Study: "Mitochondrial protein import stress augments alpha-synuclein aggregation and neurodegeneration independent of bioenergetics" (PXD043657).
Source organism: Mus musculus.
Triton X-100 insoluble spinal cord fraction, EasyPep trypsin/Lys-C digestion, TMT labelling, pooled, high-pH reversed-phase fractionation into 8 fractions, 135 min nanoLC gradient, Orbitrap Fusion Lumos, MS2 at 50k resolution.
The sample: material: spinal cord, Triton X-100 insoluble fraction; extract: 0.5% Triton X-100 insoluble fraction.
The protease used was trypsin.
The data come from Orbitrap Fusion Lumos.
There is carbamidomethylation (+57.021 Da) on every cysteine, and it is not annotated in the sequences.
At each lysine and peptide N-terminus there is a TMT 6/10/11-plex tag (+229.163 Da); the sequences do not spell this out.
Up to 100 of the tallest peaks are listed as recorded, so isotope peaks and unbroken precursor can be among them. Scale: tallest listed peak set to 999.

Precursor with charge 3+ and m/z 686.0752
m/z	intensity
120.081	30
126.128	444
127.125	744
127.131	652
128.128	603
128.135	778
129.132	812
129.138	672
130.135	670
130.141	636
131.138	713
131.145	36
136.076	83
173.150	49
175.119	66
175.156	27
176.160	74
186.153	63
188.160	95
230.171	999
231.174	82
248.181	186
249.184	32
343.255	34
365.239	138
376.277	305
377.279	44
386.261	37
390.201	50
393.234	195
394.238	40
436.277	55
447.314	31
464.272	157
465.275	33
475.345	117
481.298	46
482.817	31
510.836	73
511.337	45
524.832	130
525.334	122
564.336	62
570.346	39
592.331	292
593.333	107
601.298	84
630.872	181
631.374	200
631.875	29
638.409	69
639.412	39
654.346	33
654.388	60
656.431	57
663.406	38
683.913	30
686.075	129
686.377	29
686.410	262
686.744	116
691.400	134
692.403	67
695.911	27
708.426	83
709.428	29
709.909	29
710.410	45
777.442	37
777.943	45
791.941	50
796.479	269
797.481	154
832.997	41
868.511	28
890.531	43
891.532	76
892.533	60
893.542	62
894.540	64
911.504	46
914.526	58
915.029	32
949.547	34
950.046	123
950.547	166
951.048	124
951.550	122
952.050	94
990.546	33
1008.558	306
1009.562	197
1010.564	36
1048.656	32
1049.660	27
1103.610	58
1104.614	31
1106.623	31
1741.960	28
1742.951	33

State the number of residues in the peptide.
Its length is 12 residues.

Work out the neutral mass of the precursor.
2055.204 Da; that is (m/z − 1.00728) times 3.

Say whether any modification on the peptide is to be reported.
None.

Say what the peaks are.
ion	m/z
y1	376.277
y2	475.345
y3	638.409
y5	796.479
y6	911.504
y7	1008.558
b1	393.234
b2	464.272
b3	592.331
b4	691.400
b5	1048.656
b5^2	524.832
b7^2	630.872
b9^2	709.909
y7-H2O	990.546
a1	365.239
a2	436.277
a3	564.336
a4	663.406
parent^3	686.075
KPD internal	570.346
AQVK internal	656.431
imm(Y)	136.076
cleaved tag	230.171
reporter ion	126.128
reporter ion	127.125
reporter ion	127.131
reporter ion	128.128
reporter ion	128.135
reporter ion	129.132
reporter ion	129.138
reporter ion	130.135
reporter ion	130.141
reporter ion	131.138
reporter ion	131.145
cleaved tag 13C	231.174
y1 13C	377.279
b1 13C	394.238
b2 13C	465.275
b5^2 13C	525.334
b3 13C	593.333
b7^2 13C	631.374
b7^2 13C2	631.875
y3 13C	639.412
parent^3 13C	686.410
parent^3 13C2	686.744
b4 13C	692.403
b9^2 13C	710.410
y5 13C	797.481
y7 13C	1009.562
y7 13C2	1010.564
b5 13C	1049.660

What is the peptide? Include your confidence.
YAQVKPDGTYVK - 99%

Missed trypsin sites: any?
There are none.

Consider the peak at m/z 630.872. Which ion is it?
The peak at m/z 630.872 is the ion b7^2, which here means the first 7 residues (YAQVKPD), charge 2+.

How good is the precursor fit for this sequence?
Calculated m/z: 686.0730; error: +3.1 ppm.

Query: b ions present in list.
b1, b2, b3, b4, b5, b7 and b9.